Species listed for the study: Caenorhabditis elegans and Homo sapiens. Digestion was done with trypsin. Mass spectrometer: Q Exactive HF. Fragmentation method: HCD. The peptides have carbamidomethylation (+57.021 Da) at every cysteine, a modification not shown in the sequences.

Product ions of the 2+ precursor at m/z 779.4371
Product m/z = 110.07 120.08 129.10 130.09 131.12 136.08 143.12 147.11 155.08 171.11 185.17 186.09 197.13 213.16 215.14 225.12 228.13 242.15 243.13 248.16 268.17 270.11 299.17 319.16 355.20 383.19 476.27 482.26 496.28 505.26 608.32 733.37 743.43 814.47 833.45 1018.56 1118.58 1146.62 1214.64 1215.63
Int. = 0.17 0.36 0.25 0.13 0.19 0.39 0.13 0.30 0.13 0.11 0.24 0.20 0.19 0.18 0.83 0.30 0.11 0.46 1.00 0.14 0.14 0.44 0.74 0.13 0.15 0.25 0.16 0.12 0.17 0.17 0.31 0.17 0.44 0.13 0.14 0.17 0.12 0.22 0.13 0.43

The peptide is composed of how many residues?
Peptide length = 16 residues.

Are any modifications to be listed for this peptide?
The answer is no.

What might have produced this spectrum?
IQGIGAGFAPAVLDTK [very high, 99%]

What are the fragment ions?
120.08  imm(F)
129.10  y1-H2O
130.09  y1-NH3
147.11  y1
186.09  int(GAG)
225.12  b2-NH3
228.13  int(GIG)
242.15  b2
248.16  y2
268.17  int(PAV)
299.17  b3
476.27  y4
743.43  y7
814.47  y8
1018.56  y10
1146.62  y12
Likely co-fragmented peptide: ELVPGDLVEVSVGDK (2+, m/z 778.42): b2 243.13, y3 319.16, b5 496.28, y5 505.26, y7 733.37